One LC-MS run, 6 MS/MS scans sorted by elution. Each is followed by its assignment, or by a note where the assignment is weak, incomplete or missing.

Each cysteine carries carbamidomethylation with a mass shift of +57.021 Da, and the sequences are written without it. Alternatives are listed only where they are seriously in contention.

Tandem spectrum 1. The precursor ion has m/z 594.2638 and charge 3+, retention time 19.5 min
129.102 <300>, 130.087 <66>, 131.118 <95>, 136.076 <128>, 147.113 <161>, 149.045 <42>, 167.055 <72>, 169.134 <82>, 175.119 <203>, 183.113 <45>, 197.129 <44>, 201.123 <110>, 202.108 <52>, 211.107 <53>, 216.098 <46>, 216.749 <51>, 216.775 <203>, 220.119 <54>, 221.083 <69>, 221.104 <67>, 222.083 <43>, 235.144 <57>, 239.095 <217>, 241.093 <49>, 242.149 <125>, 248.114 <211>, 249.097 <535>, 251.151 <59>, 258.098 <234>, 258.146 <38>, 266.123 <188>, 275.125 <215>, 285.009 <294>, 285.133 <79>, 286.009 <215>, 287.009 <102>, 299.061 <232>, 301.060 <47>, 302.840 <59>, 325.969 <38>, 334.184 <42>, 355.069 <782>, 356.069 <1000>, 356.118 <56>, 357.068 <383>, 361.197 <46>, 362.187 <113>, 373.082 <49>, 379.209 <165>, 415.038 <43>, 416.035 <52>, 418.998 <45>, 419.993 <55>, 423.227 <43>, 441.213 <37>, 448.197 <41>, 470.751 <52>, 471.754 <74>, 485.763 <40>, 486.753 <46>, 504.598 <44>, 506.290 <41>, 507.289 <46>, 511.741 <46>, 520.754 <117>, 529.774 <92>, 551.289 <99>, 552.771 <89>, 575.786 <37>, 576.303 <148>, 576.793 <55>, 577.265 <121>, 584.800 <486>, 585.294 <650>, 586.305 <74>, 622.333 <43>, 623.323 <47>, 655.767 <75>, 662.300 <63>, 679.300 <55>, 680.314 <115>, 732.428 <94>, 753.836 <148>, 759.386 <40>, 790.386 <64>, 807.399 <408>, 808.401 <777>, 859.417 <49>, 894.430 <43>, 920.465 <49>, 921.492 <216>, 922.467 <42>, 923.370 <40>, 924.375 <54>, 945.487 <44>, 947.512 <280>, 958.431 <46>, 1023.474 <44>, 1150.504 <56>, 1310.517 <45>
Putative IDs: {"HHPVCSGSCHATQFR": 0.90}
Calculated mass: 1779.7682 Da; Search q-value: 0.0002
Fragment assignments: 175.119 -> y1, 275.125 -> b2, 551.289 -> y4, 622.333 -> y5, 655.767 -> y11^2, 753.836 -> y13^2, 759.386 -> y6, 1150.504 -> y10, 1310.517 -> y11

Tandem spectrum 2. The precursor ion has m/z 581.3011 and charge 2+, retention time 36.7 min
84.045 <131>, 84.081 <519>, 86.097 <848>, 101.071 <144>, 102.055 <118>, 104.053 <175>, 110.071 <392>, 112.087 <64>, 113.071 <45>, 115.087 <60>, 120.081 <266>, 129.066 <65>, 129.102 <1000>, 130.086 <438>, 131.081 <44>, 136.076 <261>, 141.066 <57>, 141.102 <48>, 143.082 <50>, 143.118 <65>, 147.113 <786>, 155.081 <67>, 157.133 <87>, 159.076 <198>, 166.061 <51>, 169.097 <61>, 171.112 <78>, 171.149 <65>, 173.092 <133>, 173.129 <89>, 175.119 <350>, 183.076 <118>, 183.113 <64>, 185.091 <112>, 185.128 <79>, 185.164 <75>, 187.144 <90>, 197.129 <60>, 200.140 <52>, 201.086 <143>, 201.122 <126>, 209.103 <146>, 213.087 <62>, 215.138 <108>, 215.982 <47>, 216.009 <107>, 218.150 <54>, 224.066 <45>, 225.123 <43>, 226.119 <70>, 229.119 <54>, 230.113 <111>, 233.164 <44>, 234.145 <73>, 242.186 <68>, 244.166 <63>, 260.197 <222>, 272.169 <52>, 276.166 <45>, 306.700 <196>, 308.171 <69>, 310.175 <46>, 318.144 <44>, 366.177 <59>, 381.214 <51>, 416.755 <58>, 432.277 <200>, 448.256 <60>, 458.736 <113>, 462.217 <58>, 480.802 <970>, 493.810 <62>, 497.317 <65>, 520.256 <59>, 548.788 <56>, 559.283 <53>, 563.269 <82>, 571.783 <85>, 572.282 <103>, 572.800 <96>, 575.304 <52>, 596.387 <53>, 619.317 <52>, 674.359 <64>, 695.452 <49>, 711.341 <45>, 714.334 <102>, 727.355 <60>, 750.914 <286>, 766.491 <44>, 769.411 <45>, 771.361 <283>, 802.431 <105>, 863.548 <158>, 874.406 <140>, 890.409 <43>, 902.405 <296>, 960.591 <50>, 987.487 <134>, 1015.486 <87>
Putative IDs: {"ARDEIEGMIK": 0.50}
Fragment assignments: 84.045 -> imm E-H2O, 84.081 -> imm K-NH3, 86.097 -> imm L/I, 102.055 -> imm E, 104.053 -> imm M, 112.087 -> imm R-NH3, 129.102 -> y1-H2O, 130.086 -> y1-NH3, 147.113 -> y1, 242.186 -> y2-H2O, 260.197 -> y2, 448.256 -> y4, 714.334 -> b6, 771.361 -> b7, 874.406 -> a8, 902.405 -> b8, 987.487 -> a9, 1015.486 -> b9

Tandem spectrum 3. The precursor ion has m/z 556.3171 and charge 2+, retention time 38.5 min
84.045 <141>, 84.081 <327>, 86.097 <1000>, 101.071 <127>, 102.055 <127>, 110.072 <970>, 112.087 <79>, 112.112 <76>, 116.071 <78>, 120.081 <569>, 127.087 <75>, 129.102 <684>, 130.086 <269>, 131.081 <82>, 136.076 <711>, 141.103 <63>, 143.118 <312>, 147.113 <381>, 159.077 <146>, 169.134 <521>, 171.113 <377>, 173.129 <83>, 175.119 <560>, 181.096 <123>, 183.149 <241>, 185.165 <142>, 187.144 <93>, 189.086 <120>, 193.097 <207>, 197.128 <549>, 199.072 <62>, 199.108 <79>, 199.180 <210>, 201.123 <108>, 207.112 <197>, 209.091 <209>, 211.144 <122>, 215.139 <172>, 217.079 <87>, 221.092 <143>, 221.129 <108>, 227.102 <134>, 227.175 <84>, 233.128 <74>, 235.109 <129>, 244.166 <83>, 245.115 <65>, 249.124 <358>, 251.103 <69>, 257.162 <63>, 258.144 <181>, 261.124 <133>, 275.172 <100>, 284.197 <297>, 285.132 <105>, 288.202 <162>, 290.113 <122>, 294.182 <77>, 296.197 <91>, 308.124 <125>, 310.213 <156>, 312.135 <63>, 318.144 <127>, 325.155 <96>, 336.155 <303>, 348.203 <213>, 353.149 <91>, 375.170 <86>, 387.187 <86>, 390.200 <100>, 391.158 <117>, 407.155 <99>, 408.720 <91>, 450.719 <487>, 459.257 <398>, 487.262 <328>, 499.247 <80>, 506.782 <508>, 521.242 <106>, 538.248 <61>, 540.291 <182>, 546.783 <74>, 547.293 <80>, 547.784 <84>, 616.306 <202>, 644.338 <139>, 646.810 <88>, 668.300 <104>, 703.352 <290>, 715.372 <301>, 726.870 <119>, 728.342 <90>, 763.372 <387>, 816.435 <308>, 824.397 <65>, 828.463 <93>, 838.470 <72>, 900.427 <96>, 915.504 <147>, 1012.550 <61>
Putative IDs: {"VPVLYHVER": 0.99}
Calculated mass: 1110.6186 Da; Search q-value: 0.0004
Fragment assignments: 84.045 -> imm E-H2O, 86.097 -> imm L/I, 102.055 -> imm E, 110.072 -> imm H, 112.087 -> imm R-NH3, 136.076 -> imm Y, 169.134 -> a2, 175.119 -> y1, 197.128 -> b2, 296.197 -> b3, 310.213 -> internal-PVL, 408.720 -> y6^2, 506.782 -> y8^2, 540.291 -> y4, 703.352 -> y5, 816.435 -> y6, 915.504 -> y7, 1012.550 -> y8

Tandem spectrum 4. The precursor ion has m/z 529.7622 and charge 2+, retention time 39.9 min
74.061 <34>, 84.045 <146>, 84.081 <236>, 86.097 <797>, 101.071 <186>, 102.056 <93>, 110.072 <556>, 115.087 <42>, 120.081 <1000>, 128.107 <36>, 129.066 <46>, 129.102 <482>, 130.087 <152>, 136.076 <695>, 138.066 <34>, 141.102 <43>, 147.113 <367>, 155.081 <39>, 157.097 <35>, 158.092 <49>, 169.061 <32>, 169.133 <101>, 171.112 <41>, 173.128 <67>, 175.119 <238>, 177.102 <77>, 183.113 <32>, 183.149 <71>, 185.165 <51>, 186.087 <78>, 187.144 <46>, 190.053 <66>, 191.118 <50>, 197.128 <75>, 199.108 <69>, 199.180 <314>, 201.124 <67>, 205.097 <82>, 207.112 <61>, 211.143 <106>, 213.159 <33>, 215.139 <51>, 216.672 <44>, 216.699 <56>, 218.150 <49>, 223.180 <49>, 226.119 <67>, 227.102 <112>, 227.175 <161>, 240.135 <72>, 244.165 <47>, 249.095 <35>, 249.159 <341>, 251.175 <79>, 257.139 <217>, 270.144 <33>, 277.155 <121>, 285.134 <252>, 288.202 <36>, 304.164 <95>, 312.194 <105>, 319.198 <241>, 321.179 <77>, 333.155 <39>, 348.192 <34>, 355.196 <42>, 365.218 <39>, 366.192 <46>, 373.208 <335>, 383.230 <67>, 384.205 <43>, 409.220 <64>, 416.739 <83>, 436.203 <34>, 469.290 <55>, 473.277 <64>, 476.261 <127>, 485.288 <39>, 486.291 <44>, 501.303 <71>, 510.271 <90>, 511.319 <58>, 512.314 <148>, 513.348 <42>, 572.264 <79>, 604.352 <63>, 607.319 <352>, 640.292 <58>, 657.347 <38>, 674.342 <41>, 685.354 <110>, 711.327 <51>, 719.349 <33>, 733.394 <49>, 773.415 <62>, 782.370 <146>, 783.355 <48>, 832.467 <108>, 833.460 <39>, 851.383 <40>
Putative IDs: {"IYAAGFDSSK": 0.99}
Calculated mass: 1057.5080 Da; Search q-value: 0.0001
Fragment assignments: 84.081 -> imm K-NH3, 86.097 -> imm L/I, 120.081 -> imm F, 129.102 -> y1-H2O, 130.087 -> y1-NH3, 136.076 -> imm Y, 147.113 -> y1, 249.159 -> a2, 277.155 -> b2, 321.179 -> y3, 348.192 -> b3, 436.203 -> y4, 640.292 -> y6, 711.327 -> y7, 782.370 -> y8
Another precursor seems to contribute: FGQYNKEDPTSFR [z=3] - 175.119 -> y1, 205.097 -> b2, 333.155 -> b3, 409.220 -> y3, 607.319 -> y5, 851.383 -> y7

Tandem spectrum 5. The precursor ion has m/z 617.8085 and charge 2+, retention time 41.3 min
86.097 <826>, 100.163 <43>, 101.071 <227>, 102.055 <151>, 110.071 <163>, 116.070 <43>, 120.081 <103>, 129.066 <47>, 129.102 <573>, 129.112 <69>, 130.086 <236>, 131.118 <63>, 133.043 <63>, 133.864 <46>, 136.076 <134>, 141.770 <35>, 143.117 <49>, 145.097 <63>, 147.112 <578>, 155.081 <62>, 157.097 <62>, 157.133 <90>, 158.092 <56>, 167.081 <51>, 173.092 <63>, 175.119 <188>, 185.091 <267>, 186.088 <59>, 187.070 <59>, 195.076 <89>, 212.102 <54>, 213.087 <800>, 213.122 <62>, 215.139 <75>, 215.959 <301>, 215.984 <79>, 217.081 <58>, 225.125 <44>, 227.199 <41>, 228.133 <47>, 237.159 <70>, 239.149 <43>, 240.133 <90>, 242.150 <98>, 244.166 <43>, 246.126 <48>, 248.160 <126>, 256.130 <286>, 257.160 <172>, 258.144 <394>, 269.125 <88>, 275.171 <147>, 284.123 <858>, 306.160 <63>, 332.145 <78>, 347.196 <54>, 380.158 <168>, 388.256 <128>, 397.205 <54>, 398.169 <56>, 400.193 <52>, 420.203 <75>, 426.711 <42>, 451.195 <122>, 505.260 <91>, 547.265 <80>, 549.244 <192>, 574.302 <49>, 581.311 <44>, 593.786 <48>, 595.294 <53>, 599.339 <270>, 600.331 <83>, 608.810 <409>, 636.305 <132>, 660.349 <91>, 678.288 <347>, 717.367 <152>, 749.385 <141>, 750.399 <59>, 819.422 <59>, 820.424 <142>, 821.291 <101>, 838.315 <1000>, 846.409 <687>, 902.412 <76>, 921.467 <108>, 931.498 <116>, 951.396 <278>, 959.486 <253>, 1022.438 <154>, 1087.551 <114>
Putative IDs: {"QGGATALMSAAEK": 0.99}
Calculated mass: 1233.6023 Da; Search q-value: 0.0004
Fragment assignments: 86.097 -> imm L/I, 101.071 -> a1, 102.055 -> imm E, 129.102 -> y1-H2O, 130.086 -> y1-NH3, 147.112 -> y1, 158.092 -> a2, 186.088 -> b2, 258.144 -> y2-H2O, 347.196 -> y3, 398.169 -> b5-NH3, 505.260 -> y5, 581.311 -> b7-H2O, 608.810 -> p-H2O^2, 636.305 -> y6, 749.385 -> y7, 820.424 -> y8, 921.467 -> y9
Another precursor seems to contribute: RNEFLGELQK [z=2] - 275.171 -> y2, 388.256 -> y3, 400.193 -> b3, 547.265 -> b4, 660.349 -> b5, 717.367 -> b6, 846.409 -> b7, 1087.551 -> b9

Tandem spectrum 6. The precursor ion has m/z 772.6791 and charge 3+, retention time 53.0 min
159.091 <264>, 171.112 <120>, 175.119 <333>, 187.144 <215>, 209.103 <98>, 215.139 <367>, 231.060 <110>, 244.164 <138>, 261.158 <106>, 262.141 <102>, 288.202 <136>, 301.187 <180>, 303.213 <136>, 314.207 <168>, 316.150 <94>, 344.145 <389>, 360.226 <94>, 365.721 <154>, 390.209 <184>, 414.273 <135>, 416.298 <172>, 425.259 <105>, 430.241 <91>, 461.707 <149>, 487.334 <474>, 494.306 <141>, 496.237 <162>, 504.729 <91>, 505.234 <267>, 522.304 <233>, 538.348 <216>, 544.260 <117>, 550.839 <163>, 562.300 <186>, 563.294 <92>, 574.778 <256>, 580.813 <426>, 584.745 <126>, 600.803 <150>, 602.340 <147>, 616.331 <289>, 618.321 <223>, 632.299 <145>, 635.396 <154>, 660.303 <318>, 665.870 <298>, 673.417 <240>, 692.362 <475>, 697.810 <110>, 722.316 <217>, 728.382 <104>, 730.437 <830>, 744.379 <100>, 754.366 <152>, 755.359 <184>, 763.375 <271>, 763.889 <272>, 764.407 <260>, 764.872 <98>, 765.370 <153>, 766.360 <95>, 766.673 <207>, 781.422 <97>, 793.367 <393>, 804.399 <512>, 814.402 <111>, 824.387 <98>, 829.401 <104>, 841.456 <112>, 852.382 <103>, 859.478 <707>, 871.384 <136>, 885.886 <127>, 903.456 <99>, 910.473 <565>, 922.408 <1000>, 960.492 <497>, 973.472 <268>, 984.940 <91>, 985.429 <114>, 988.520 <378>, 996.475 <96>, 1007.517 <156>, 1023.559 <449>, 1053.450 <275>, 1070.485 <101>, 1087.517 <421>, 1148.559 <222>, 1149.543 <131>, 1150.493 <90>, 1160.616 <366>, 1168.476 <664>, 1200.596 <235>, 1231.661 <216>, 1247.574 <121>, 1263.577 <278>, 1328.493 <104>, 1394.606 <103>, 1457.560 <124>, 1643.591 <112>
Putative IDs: {"YRLECAEMDCEEGWALRK": 0.99}
Calculated mass: 2315.0133 Da; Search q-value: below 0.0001
Fragment assignments: 159.091 -> imm W, 303.213 -> y2, 365.721 -> y6^2, 416.298 -> y3, 430.241 -> y7^2, 461.707 -> b7^2, 487.334 -> y4, 562.300 -> b4, 574.778 -> y9^2, 584.745 -> b9^2, 632.299 -> y10^2, 673.417 -> y5, 697.810 -> y11^2, 722.316 -> b5, 730.437 -> y6, 765.370 -> a6, 766.673 -> p-H2O^3, 793.367 -> b6, 841.456 -> y7-H2O, 859.478 -> y7, 922.408 -> b7, 988.520 -> y8, 1053.450 -> b8, 1148.559 -> y9, 1168.476 -> b9, 1263.577 -> y10, 1328.493 -> b10, 1394.606 -> y11, 1457.560 -> b11, 1643.591 -> b13
Another precursor seems to contribute: TLVAHIEQDIHLR [z=2] - 175.119 -> y1, 215.139 -> b2, 288.202 -> y2, 314.207 -> b3, 425.259 -> y3, 522.304 -> b5, 538.348 -> y4, 910.473 -> y7, 1007.517 -> b9, 1023.559 -> y8, 1160.616 -> y9

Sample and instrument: The sample was prepared from Mus musculus. Recorded for this sample: strain: C57BL/6; material: jejunum enterocytes. Protease: trypsin. Spectra were acquired by HCD fragmentation.